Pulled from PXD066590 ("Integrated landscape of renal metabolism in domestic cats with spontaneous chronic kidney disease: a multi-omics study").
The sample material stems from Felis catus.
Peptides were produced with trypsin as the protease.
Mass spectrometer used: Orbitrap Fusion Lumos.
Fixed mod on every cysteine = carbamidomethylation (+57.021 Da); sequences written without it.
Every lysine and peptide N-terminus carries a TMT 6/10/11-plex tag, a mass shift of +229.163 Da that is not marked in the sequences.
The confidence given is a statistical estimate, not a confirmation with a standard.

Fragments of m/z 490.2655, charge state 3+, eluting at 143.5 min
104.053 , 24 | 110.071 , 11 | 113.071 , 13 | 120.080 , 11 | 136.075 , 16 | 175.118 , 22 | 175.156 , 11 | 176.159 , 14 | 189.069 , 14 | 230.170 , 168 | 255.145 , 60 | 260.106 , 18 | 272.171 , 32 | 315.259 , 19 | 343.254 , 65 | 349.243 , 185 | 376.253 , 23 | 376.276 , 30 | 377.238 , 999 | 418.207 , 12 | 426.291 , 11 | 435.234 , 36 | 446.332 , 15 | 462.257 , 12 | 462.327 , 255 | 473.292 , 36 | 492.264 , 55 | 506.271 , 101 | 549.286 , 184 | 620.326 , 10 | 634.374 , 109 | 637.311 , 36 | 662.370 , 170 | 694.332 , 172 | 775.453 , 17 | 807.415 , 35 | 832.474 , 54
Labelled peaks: y1+ at 175.118 | y2+ at 272.171 | y3+ at 435.234 | y4+ at 506.271 | y5+ at 637.311 | y6+ at 694.332 | y7+ at 807.415 | b1+ at 377.238 | b2+ at 492.264 | b3+ at 549.286 | b4+ at 662.370 | b5+ at 775.453 | b6+ at 832.474 | y2-NH3+ at 255.145 | y3-NH3+ at 418.207 | a1+ at 349.243 | a4+ at 634.374 | internal GM at 189.069 | internal GMA at 260.106 | imm M at 104.053 | imm F at 120.080 | imm Y at 136.075 | cleaved tag at 230.170
Call: FDGILGMAYPR
Match confidence: confident
Mods: only the fixed ones
Theoretical neutral mass: 1467.7747 Da
Error: -0.0 ppm
Bonds covered: 10 of 10
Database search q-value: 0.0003
Measured neutral mass: 1467.775 Da
Residues the ladder does not order: none